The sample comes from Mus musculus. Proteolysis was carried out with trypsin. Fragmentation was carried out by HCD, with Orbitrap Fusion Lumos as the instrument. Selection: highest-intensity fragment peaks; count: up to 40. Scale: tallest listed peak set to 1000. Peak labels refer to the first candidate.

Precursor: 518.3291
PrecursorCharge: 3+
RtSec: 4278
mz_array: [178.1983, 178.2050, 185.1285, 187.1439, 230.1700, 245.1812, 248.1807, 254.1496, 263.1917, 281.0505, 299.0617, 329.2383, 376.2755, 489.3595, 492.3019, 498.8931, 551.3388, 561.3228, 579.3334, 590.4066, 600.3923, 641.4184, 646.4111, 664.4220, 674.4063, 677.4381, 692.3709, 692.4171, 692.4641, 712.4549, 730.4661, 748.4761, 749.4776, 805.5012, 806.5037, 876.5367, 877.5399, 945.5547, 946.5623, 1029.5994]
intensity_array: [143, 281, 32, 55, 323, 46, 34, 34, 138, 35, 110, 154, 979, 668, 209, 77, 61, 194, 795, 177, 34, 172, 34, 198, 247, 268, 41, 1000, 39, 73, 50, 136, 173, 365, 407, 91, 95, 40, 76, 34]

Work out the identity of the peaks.
185.1285: internal-LA
230.1700: cleaved tag
245.1812: y2²⁺
329.2383: b1
376.2755: y1
489.3595: y2
492.3019: b2
551.3388: a3
561.3228: b3-H2O
579.3334: b3
590.4066: y3
664.4220: a4
674.4063: b4-H2O
677.4381: y4
692.4171: b4
730.4661: y5-H2O
748.4761: y5
805.5012: b5
876.5367: b6
877.5399: b6 iso1
945.5547: b7-H2O

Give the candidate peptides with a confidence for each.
{"[+229.1629]-VYSILASTLK[+229.1629]": "99%"}